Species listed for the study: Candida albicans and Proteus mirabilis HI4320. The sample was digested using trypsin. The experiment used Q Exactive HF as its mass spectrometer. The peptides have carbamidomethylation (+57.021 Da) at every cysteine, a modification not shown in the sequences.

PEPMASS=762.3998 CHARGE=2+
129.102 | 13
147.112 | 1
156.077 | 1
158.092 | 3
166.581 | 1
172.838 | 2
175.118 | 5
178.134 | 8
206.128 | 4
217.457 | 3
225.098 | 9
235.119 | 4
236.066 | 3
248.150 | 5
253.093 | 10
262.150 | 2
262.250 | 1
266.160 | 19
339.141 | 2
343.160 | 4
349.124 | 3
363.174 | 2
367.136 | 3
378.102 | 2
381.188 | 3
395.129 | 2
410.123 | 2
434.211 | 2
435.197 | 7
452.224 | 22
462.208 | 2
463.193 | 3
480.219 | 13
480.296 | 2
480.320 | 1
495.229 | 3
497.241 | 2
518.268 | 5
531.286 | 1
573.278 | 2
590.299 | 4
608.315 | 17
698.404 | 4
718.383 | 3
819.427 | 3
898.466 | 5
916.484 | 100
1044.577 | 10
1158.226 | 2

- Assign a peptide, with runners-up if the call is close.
  LNDHKPTSIGQASR [very high, 99%]

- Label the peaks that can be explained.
  175.118 (y1); 262.150 (y2); 518.268 (y5); 718.383 (y7); 819.427 (y8); 916.484 (y9); 1044.577 (y10); 343.160 (b3); 480.219 (b4); 608.315 (b5); 158.092 (y1-17); 898.466 (y9-18); 462.208 (b4-18); 463.193 (b4-17); 590.299 (b5-18); 452.224 (a4); 225.098 (internal-DH-28); 253.093 (internal-DH); 266.160 (internal-HK); 367.136 (internal-NDH); 381.188 (internal-DHK); 495.229 (internal-NDHK)

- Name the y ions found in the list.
  y1, y2, y5, y7, y8, y9 and y10.

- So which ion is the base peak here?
  m/z: 916.484 | Ion: y9 | Description: the last 9 residues (PTSIGQASR), charge 1+

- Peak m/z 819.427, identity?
  Assignment for m/z 819.427: y8, i.e. the last 8 residues (TSIGQASR), charge 1+.